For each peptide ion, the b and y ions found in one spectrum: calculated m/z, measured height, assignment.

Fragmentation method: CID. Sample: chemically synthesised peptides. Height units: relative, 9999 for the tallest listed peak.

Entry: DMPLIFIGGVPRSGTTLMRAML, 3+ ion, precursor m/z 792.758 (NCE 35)
247.075 [267][b(2)]  263.142 [147][y(2)]  311.164 [158][y(5)++]  334.180 [135][y(3)]
344.127 [486][b(3)]  418.230 [170][y(7)++]  457.212 [638][b(4)]  490.281 [358][y(4)]
497.265 [294][y(9)++]  570.296 [1919][b(5)]  618.831 [839][y(11)++]  621.321 [1270][y(5)]
648.860 [758][b(12)++]  667.358 [7165][y(12)++]  692.376 [2433][b(13)++]  716.892 [3267][y(13)++]
717.364 [4037][b(6)]  720.887 [1123][b(14)++]  734.405 [1495][y(6)]  745.403 [5185][y(14)++]
771.411 [1951][b(15)++]  773.913 [8888][y(15)++]  830.448 [5156][b(7)]  830.455 [5156][y(16)++]
835.453 [515][y(7)]  878.477 [896][b(17)++]  887.470 [2101][b(8)]  903.990 [9999][y(17)++]
936.501 [815][y(8)]  943.997 [1124][b(18)++]  944.491 [1310][b(9)]  960.531 [3409][y(18)++]
993.522 [612][y(9)]  1017.074 [1537][y(19)++]  1022.048 [576][b(19)++]  1043.559 [2060][b(10)]
1057.566 [2196][b(20)++]  1065.600 [7423][y(20)++]  1080.554 [465][y(10)]  1123.086 [2647][b(21)++]
1131.120 [461][y(21)++]  1140.612 [273][b(11)]  1236.655 [64][y(11)]  1296.713 [37][b(12)]
1383.745 [48][b(13)]  1440.767 [66][b(14)]  1642.862 [33][b(16)]

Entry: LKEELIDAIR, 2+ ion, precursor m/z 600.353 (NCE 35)
175.119 [128][y(1)]  242.186 [1612][b(2)]  288.203 [156][y(2)]  294.179 [268][y(5)++]
307.181 [4][b(5)++]  359.240 [1603][y(3)]  371.229 [1031][b(3)]  415.243 [292][y(7)++]
421.237 [22][b(7)++]  474.267 [1526][y(4)]  479.764 [15][y(8)++]  500.271 [627][b(4)]
513.297 [62][b(9)++]  543.811 [2693][y(9)++]  587.351 [2252][y(5)]  613.356 [599][b(5)]
700.435 [1986][y(6)]  726.440 [935][b(6)]  829.478 [2885][y(7)]  841.467 [1428][b(7)]
912.504 [198][b(8)]  958.520 [9999][y(8)]  1025.588 [586][b(9)]  1086.615 [40][y(9)]

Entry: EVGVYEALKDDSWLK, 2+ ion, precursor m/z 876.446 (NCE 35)
260.197 [493][y(2)]  286.140 [446][b(3)]  385.208 [538][b(4)]  446.232 [928][y(7)++]
446.276 [928][y(3)]  495.269 [25][b(9)++]  533.308 [5532][y(4)]  538.293 [302][y(9)++]
548.271 [399][b(5)]  602.814 [721][y(10)++]  610.296 [65][b(11)++]  648.335 [4150][y(5)]
653.812 [229][b(12)++]  677.314 [732][b(6)]  684.346 [4799][y(11)++]  733.880 [1731][y(12)++]
748.351 [1064][b(7)]  762.391 [9579][y(13)++]  763.362 [7738][y(6)]  803.393 [290][b(14)++]
811.925 [3691][y(14)++]  861.435 [1814][b(8)]  891.457 [5580][y(7)]  989.530 [524][b(9)]
1004.541 [5253][y(8)]  1075.578 [7245][y(9)]  1104.557 [3098][b(10)]  1204.621 [6537][y(10)]
1219.584 [5693][b(11)]  1306.616 [1131][b(12)]  1367.684 [9999][y(11)]  1466.753 [124][y(12)]
1492.695 [1380][b(13)]  1523.774 [965][y(13)]  1605.780 [1792][b(14)]  1622.842 [56][y(14)]

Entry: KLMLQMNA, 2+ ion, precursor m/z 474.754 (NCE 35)
204.098 [2317][y(2)]  242.186 [1383][b(2)]  307.688 [102][b(5)++]  335.138 [6620][y(3)]
373.209 [4545][b(6)++]  373.227 [4545][b(3)]  430.230 [5317][b(7)++]  463.197 [4231][y(4)]
486.311 [5571][b(4)]  576.281 [3850][y(5)]  614.369 [9999][b(5)]  707.321 [2066][y(6)]
745.410 [6371][b(6)]  820.406 [110][y(7)]  859.453 [1706][b(7)]